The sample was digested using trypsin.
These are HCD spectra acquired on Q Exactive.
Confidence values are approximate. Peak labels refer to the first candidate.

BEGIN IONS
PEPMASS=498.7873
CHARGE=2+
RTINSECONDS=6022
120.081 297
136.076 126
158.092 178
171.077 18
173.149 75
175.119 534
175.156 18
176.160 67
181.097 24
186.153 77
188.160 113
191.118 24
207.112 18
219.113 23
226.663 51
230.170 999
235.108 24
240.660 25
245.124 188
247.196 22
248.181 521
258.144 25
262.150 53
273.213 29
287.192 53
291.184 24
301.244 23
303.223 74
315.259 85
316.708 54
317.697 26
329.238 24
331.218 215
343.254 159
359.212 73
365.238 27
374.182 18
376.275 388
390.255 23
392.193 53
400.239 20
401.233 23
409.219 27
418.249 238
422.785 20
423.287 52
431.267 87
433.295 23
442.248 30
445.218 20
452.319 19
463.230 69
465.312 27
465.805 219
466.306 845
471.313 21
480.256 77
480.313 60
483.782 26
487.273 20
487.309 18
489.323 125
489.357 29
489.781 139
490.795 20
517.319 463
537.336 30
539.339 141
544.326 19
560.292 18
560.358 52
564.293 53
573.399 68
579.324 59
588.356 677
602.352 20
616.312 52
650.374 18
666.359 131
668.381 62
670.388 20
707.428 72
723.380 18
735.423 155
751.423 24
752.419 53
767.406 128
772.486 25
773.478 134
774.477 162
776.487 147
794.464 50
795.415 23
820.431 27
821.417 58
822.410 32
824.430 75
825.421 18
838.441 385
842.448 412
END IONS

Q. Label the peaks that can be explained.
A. 175.119 = y1+, 262.150 = y2+, 409.219 = y3+, 480.256 = y4+, 579.324 = y5+, 666.359 = y6+, 331.218 = b1+, 418.249 = b2+, 517.319 = b3+, 588.356 = b4+, 735.423 = b5+, 158.092 = y1-NH3+, 245.124 = y2-NH3+, 392.193 = y3-NH3+, 463.230 = y4-NH3+, 400.239 = b2-H2O+, 303.223 = a1+, 390.255 = a2+, 489.323 = a3+, 560.358 = a4+, 707.428 = a5+, 489.781 = parent-H2O++, 258.144 = internal SVA, 120.081 = F immonium, 230.170 = intact tag

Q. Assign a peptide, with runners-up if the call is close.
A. [+229.1629]-TSVAFSR
Est. probability: 99%